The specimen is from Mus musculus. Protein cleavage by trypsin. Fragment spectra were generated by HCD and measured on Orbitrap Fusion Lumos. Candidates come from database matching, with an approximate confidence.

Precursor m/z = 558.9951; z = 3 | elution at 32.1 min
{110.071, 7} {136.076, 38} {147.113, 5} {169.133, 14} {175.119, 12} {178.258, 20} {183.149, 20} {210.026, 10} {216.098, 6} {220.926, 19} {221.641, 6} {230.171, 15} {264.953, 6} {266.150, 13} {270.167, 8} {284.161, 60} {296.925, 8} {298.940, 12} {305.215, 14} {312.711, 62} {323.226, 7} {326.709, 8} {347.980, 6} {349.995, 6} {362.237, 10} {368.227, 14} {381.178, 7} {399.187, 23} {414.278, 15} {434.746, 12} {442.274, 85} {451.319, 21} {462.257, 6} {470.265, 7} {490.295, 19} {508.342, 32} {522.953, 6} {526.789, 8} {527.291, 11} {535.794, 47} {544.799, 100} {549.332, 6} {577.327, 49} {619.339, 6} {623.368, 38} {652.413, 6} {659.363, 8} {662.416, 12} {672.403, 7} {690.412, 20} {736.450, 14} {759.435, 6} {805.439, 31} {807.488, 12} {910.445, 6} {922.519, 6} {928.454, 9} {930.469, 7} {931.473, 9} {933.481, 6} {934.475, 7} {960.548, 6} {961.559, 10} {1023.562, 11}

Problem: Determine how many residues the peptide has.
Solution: 10 residues long.

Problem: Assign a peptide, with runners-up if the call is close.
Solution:
1. [TMTpro]-HPITN[Deamidated]AIDGK[TMTpro]: 99%

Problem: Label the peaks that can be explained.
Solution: 110.071 is immonium H, 221.641 is b1^2, 270.167 is b2^2, 305.215 is cleaved tag, 326.709 is b3^2, 368.227 is b4-H2O^2, 414.278 is a1, 434.746 is b5^2, 442.274 is b1, 451.319 is y1, 470.265 is b6^2, 508.342 is y2, 623.368 is y3, 652.413 is b3, 736.450 is y4, 807.488 is y5, 922.519 is y6, 1023.562 is y7

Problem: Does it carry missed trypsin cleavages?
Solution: No site was missed.

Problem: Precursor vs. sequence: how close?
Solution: That is an error of +2.2 ppm, since the calculated m/z is 558.9939.

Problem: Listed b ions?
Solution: b1, b2, b3, b5 and b6.